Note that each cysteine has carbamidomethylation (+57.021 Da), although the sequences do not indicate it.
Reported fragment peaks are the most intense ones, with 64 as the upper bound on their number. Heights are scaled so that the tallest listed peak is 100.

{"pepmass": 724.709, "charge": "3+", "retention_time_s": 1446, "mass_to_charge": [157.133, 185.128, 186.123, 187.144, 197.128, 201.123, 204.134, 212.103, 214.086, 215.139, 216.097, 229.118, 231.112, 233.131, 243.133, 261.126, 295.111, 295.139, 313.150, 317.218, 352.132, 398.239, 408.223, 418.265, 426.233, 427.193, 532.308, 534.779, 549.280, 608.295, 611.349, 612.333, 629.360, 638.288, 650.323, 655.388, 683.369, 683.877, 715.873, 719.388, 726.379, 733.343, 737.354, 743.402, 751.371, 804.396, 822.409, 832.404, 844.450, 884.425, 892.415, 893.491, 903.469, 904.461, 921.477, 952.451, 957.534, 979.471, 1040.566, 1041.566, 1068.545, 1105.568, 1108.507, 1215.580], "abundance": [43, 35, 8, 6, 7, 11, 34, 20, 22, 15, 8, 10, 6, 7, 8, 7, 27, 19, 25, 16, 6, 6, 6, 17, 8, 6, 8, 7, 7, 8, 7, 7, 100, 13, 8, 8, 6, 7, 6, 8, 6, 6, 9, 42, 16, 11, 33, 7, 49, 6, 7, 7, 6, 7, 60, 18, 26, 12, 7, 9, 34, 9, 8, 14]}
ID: ALVNDHTAVFM(ox)LTNPNTLGK
Confidence: 0.99
PTMs: oxidation on M11 | Elemental formula: C95H154N26O30S | Intensity explained: 79% | Protein match: Probable glycine dehydrogenase (decarboxylating) subunit 2 (gcvPB, B5Y9D3) | Protein positions: 196-215
Ion assignments: y2 at 204.134, y3 at 317.218, y4 at 418.265, y5 at 532.308, y6 at 629.360, y7 at 743.402, y8 at 844.450, y9 at 957.534, b2 at 185.128, b4 at 398.239, b6 at 650.323, b7 at 751.371, b8 at 822.409, b9 at 921.477, b10 at 1068.545, b10++ at 534.779, b11 at 1215.580, b11++ at 608.295, y2-H2O at 186.123, y4-NH3++ at 201.123, y6-H2O at 611.349, y6-NH3 at 612.333, y7-NH3 at 726.379, y10-CH4SO at 1040.566, b8-H2O at 804.396, b9-H2O at 903.469, a2 at 157.133, LT-CO internal at 187.144, LT-H2O internal at 197.128, NP internal at 212.103, LT internal at 215.139, TN internal at 216.097, M(ox)L-CO internal at 233.131, M(ox)L internal at 261.126, FM(ox) internal at 295.111, TNP-H2O internal at 295.139, TNP internal at 313.150, LTNP internal at 426.233, TNPN internal at 427.193, y10-CH4SO 13C at 1041.566

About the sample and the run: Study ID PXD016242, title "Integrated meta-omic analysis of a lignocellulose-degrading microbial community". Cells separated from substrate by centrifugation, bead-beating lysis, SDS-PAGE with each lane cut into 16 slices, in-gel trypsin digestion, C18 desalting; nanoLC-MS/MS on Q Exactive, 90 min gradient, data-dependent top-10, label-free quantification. Sample details: organism: SEM1b microbial consortium (Ruminiclostridium thermocellum, Coprothermobacter proteolyticus, Methanothermobacter thermautotrophicus and others); material: cells from culture; medium: spruce cellulose medium; time: 18 h. Digestion enzyme: trypsin. Measured on Q Exactive (HCD).